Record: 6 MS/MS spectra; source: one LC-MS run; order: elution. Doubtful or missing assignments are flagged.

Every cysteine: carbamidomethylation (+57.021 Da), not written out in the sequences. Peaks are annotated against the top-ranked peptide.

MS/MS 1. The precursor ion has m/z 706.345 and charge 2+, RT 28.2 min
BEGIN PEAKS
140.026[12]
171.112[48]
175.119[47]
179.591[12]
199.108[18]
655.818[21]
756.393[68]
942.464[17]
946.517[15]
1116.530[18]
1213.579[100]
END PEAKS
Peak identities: 1213.579 (y12); 756.393 (y7); 171.112 (a2); 175.119 (y1); 655.818 (y13++); 199.108 (b2); 1116.530 (y11); 942.464 (y9)
Possible identities:
1. TPPSSGEPPKSGDR: probable
Explained intensity: 90% | Residues whose order the peaks leave open: G6-E7, P8-D13

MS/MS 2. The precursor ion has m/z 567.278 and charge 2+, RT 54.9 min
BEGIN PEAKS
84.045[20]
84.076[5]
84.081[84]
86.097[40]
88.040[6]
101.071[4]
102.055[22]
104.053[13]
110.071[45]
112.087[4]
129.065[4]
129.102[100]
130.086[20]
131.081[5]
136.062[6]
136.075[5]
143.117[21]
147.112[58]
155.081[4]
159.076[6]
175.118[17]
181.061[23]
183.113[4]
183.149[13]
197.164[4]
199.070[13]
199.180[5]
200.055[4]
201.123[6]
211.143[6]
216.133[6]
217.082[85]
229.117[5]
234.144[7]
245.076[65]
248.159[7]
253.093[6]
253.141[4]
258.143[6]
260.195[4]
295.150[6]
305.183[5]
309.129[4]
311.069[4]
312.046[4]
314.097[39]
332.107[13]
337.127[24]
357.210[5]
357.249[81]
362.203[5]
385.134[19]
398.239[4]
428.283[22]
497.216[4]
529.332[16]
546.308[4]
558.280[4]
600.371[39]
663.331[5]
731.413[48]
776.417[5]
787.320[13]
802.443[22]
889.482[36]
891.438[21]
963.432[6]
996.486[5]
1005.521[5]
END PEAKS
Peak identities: 129.102 (y1-H2O); 217.082 (a2); 84.081 (imm K-NH3); 357.249 (y3); 245.076 (b2); 147.112 (y1); 731.413 (y7); 86.097 (imm L/I); 600.371 (y6); 314.097 (b3-H2O); 889.482 (y9); 802.443 (y8); 102.055 (imm E); 428.283 (y4); 130.086 (y1-NH3); 84.045 (imm E-H2O); 385.134 (b4-H2O); 529.332 (y5); 332.107 (b3); 104.053 (imm M); 183.149 (int(PI-CO)); 211.143 (int(PI)); 159.076 (int(SA)); 88.040 (a1); 131.081 (int(SA-CO)); 357.210 (y7-H2O++); 260.195 (y2); 558.280 (precursor-H2O++)
Possible identities:
1. DESAMATAPIK: secure
Explained intensity: 72% | Residues whose order the peaks leave open: D1-E2

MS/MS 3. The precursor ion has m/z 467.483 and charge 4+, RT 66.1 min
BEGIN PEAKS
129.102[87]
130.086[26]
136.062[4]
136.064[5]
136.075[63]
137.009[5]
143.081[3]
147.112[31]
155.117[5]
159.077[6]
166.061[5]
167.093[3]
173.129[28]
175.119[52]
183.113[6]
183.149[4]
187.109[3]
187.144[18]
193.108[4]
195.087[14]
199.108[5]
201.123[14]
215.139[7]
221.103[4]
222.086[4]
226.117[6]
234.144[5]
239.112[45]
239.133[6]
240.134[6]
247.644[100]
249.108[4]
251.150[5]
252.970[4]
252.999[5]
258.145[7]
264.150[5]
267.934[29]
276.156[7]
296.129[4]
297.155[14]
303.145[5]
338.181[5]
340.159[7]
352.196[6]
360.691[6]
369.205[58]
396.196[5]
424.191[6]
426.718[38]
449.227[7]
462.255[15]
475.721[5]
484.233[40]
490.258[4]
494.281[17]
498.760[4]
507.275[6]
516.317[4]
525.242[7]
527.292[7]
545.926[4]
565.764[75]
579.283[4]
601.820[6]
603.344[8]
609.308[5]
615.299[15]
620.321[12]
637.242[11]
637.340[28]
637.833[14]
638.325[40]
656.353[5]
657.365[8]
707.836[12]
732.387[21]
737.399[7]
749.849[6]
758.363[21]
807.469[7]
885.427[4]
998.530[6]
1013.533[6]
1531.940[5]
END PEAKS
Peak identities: 247.644 (y3++); 565.764 (b10++); 136.075 (imm Y); 369.205 (b7++); 175.119 (y1); 239.112 (int(TH)); 484.233 (y7++); 638.325 (b6); 426.718 (y6++); 758.363 (y12++); 187.144 (a2); 494.281 (y3); 615.299 (y9++); 620.321 (b6-H2O); 707.836 (y11++); 737.399 (b7); 340.159 (int(THT)); 215.139 (b2); 360.691 (b7-NH3++); 749.849 (y12-NH3++); 352.196 (b3); 239.133 (y3-NH3++); 424.191 (int(HTGQ)); 159.077 (int(TG)); 609.308 (y4); 475.721 (y7-NH3++); 221.103 (int(TH-H2O))
Possible identities:
1. ITHTGQVYDDKDYRR: secure
Explained intensity: 55% | Residues whose order the peaks leave open: I1-T2, G5-Q6, Y13-R14

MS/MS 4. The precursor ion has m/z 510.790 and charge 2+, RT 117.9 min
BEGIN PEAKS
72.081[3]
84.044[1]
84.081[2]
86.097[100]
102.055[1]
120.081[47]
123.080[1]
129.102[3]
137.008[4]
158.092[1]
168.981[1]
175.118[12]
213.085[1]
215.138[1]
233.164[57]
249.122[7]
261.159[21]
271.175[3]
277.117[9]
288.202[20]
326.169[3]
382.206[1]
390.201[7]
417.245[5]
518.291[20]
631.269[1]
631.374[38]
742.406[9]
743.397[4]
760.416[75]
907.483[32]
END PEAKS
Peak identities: 86.097 (imm L/I); 760.416 (y6); 233.164 (a2); 120.081 (imm F); 631.374 (y5); 907.483 (y7); 261.159 (b2); 288.202 (y2); 518.291 (y4); 175.118 (y1); 277.117 (int(FE)); 742.406 (y6-H2O); 249.122 (int(FE-CO)); 390.201 (b3); 417.245 (y3); 743.397 (y6-NH3); 271.175 (y2-NH3); 102.055 (imm E); 215.138 (int(LT)); 158.092 (y1-NH3); 84.044 (imm E-H2O)
Possible identities:
1. IFELTELR: secure
Explained intensity: 96% | Residues whose order the peaks leave open: none

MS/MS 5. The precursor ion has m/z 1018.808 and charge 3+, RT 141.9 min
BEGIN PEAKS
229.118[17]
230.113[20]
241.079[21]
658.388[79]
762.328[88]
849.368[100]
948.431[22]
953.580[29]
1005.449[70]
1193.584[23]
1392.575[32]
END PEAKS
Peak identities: 849.368 (y7); 762.328 (y6); 1005.449 (y9); 1392.575 (y12); 1193.584 (b10); 948.431 (y8); 230.113 (int(TQ)); 229.118 (int(EV))
Possible identities:
1. FKTQPVTFDEIQEVEEEGVSPMEEEK: uncertain

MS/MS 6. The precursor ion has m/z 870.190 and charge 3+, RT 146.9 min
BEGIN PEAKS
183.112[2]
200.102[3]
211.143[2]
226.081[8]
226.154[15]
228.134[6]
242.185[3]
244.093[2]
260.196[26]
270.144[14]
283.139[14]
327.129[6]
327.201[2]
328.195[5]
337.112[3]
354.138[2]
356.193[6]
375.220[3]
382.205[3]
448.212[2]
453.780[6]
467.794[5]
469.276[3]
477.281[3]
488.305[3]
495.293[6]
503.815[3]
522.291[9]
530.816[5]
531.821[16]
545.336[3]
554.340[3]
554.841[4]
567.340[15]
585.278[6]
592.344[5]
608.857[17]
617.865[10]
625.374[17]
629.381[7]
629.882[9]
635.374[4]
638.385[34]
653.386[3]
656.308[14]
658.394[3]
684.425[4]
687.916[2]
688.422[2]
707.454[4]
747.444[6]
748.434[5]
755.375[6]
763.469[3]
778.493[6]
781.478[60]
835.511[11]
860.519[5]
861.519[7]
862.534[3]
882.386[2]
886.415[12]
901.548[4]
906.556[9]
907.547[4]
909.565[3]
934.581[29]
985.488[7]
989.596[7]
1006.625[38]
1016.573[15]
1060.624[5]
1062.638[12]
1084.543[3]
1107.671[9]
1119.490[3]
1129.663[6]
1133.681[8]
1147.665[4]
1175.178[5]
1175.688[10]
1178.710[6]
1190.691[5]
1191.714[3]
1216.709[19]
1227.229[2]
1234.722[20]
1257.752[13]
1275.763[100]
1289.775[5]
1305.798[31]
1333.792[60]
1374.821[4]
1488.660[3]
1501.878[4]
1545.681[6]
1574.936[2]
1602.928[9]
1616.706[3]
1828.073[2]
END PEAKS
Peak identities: 1275.763 (y12); 781.478 (y7); 1333.792 (b14); 1006.625 (y9); 638.385 (y12++); 1305.798 (a14); 934.581 (b10); 260.196 (y2); 1234.722 (b13); 1216.709 (b13-H2O); 608.857 (b13-H2O++); 625.374 (b7); 531.821 (b11++); 567.340 (b12++); 226.154 (int(PK)); 270.144 (int(PAT)); 1257.752 (y12-H2O); 1062.638 (b11); 835.511 (b9); 617.865 (b13++); 1175.688 (b24++ iso1); 522.291 (int(PPVLD)); 629.882 (y12-H2O++ iso1); 1602.928 (b17); 1107.671 (y10); 1133.681 (b12); 629.381 (y12-H2O++); 989.596 (y9-NH3); 495.293 (int(PATPK)); 1178.710 (y11); 356.193 (b5); 228.134 (b3); 592.344 (int(PATPKP)); 328.195 (a5); 467.794 (b10++); 1175.178 (b24++); 684.425 (y6); 1374.821 (y13); 635.374 (int(PPVLDL)); 554.841 (y10++ iso1); 1501.878 (b16); 554.340 (y10++); 763.469 (y7-H2O); 658.394 (b14-H2O++); 909.565 (y8); 200.102 (int(QA)); 375.220 (y3); 488.305 (y4); 503.815 (y9++); 242.185 (y2-H2O); 545.336 (y10-H2O++); 469.276 (b6); 688.422 (y13++ iso1); 1574.936 (a17); 1828.073 (b19); 327.201 (int(TPK)); 687.916 (y13++); 211.143 (int(PL))
Possible identities:
1. GVAGALRPLVQATVPATPKPPVLDLK: secure
Explained intensity: 77% | Residues whose order the peaks leave open: G1-A3, G4-A5, P8-L9, P21-V22, L25-K26

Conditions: Species in the dataset: Macaca mulatta and Rattus norvegicus. Conditions of this sample: material: dorsolateral prefrontal cortex; time: 7 years of age; age group: young; extract: heat-stable fraction, total lysate (unenriched). Proteins were proteolysed with trypsin. Instrument | Q Exactive.